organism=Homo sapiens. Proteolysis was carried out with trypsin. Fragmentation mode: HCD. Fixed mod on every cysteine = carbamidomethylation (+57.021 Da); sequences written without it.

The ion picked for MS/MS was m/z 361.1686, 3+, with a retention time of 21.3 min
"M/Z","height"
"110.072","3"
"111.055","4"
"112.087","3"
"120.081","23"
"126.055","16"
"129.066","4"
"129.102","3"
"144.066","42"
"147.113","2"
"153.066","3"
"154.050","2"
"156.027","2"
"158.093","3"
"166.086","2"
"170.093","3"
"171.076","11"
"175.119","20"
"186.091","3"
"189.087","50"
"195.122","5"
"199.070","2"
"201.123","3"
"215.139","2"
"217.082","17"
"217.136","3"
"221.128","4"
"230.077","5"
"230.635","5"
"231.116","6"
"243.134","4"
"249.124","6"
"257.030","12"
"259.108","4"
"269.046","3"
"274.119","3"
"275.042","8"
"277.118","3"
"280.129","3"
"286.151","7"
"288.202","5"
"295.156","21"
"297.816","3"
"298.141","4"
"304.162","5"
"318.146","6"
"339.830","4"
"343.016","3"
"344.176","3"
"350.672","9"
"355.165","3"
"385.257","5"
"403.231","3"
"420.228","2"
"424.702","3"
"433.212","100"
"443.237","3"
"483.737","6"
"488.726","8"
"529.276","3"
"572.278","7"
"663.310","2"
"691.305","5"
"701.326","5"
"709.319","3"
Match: DTFEERER
Conf.: 99%
Share of listed intensity explained: 60%; Bonds covered: 6 of 7; Species: Homo sapiens; Precursor neutral mass: 1080.484 Da; Order taken from the database: F3-E4
Annotated peaks:
y(1) 175.12
y(2) 304.16
y(3)²⁺ 230.64
y(4)²⁺ 295.16
y(6)²⁺ 433.21
y(7)²⁺ 483.74
b(2) 217.08
y(1)-NH3 158.09
y(2)-H2O 286.15
y(3)-NH3 443.24
y(4)-NH3 572.28
y(5)-NH3 701.33
y(5)-H2O²⁺ 350.67
y(6)-NH3²⁺ 424.70
b(2)-H2O 199.07
a(2) 189.09
parent-H2O³⁺ 355.17
int TF-CO 221.13
int TF 249.12
int FE-H2O 259.11
int FE 277.12
imm(R-NH3) 112.09
imm(F) 120.08